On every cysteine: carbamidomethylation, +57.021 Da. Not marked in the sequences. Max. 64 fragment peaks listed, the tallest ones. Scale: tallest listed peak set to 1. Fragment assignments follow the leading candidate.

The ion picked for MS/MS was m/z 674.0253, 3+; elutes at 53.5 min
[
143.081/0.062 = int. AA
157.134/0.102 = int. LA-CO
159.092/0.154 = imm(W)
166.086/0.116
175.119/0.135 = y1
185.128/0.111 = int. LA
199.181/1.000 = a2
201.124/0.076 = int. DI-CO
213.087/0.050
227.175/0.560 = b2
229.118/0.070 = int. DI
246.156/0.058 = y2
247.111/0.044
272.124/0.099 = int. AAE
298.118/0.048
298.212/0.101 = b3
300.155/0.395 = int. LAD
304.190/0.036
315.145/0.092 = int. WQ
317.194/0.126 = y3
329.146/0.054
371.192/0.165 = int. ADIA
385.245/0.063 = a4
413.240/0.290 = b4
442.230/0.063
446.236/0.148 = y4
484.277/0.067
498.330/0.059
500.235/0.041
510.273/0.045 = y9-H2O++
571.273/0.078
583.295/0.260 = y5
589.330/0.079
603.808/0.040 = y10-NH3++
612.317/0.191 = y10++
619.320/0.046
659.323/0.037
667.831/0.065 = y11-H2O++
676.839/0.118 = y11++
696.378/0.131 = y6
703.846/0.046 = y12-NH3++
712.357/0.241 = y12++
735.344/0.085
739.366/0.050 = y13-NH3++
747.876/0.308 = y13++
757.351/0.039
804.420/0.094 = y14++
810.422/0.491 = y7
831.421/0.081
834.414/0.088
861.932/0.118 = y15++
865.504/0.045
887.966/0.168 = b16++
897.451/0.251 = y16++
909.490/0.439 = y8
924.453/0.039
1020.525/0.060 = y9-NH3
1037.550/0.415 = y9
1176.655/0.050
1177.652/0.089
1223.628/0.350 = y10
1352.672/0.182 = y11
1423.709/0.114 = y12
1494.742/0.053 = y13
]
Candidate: LLADIAAEWQVNLHEAAR
Probability: 99%
Other candidates: none
Modifications: none
Calculated mass: 2019.0538 Da
Precursor mass error: +0.1 ppm
Intensity explained: 86%
Bonds covered: 16 of 17
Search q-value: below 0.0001
Protein: D-aminoacylase (H16_B1209, Q0K1X5)
Residues: 319-336
Species: Cupriavidus necator

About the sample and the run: The analysed material came from Cupriavidus necator H16. Experimental condition: strain: H16 (DSM 428); genome: GCA_000009285.2; material: whole cells; setting: chemostat steady state; medium: minimal medium, ammonium limitation (fructose carbon source); dilution rate: 0.20 per hour. Digestion enzyme: trypsin. Spectra were recorded on Q Exactive HF using HCD fragmentation.